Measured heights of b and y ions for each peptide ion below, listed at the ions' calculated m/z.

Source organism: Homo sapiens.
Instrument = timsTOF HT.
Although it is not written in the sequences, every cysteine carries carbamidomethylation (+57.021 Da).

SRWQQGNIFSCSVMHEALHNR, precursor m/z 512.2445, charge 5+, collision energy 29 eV
597.296, 100 = y10(2+)
720.827, 65 = y12(2+)
857.401, 59 = b7
794.361, 56 = y13(2+)
504.246, 52 = y8(2+)
677.311, 50 = y11(2+)
438.725, 45 = y7(2+)
686.337, 42 = b5
1007.484, 42 = y8
876.443, 42 = y7
289.162, 39 = y2
1117.554, 39 = b9
743.358, 38 = b6
539.305, 36 = y4
1106.552, 36 = y9
553.780, 35 = y9(2+)
1193.584, 35 = y10
558.278, 34 = b4
610.342, 32 = y5
739.385, 28 = y6
559.281, 26 = b9(2+)
430.220, 25 = b3

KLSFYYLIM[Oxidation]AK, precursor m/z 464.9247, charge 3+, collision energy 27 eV
476.287, 100 = b4
365.185, 93 = y3
591.353, 93 = y5
377.712, 72 = y6(2+)
754.417, 69 = y6
329.218, 62 = b3
218.150, 58 = y2
639.350, 50 = b5
478.269, 35 = y4
915.497, 33 = b7
802.413, 28 = b6

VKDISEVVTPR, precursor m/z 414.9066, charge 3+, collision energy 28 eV
343.198, 100 = b3
373.219, 84 = y3
508.275, 76 = y9(2+)
700.399, 69 = y6
472.288, 58 = y4
787.431, 56 = y7
571.356, 52 = y5
572.322, 52 = y10(2+)
672.356, 45 = b6
543.314, 42 = b5
771.425, 38 = b7